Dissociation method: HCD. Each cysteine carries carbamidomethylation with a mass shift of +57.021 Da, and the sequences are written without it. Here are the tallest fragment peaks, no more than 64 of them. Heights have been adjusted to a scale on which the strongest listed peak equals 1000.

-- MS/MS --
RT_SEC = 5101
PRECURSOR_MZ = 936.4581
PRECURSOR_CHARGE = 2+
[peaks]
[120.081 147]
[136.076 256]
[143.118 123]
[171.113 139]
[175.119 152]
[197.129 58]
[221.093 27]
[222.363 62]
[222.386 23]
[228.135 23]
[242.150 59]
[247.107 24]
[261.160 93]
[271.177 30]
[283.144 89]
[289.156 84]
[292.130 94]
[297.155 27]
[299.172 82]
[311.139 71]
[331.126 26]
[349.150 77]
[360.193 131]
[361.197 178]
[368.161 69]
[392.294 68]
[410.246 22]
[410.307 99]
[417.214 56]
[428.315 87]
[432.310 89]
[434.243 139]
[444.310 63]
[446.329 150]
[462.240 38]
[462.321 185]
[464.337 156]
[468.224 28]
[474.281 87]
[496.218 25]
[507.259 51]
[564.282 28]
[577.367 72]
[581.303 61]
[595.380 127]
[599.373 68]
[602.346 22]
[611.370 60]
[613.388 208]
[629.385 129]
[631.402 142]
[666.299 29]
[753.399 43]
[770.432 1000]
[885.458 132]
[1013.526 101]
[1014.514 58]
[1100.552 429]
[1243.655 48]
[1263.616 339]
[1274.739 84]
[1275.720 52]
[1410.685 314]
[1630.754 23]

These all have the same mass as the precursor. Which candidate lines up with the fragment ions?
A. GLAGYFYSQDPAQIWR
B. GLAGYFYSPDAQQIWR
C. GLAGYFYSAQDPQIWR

GLAGYFYSQDPAQIWR, labeled A. Matching the b and y ions to the spectrum gives 16 for A, 14 for B and 14 for C.

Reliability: very high, 99%
Identified fragments:
175.12  y1
361.20  y2
474.28  y3
602.35  y4
770.43  y6
885.46  y7
1013.53  y8
507.26  y8^2
1100.55  y9
1263.62  y10
1410.69  y11
1630.75  y13
171.11  b2
242.15  b3
299.17  b4
462.24  b5
753.40  y6-NH3
143.12  a2
271.18  a4
434.24  a5
221.09  int GY
283.14  int YF-CO
292.13  int AGY
297.16  int PAQ
311.14  int YF
331.13  int SQD
368.16  int GYF
120.08  imm(F)
136.08  imm(Y)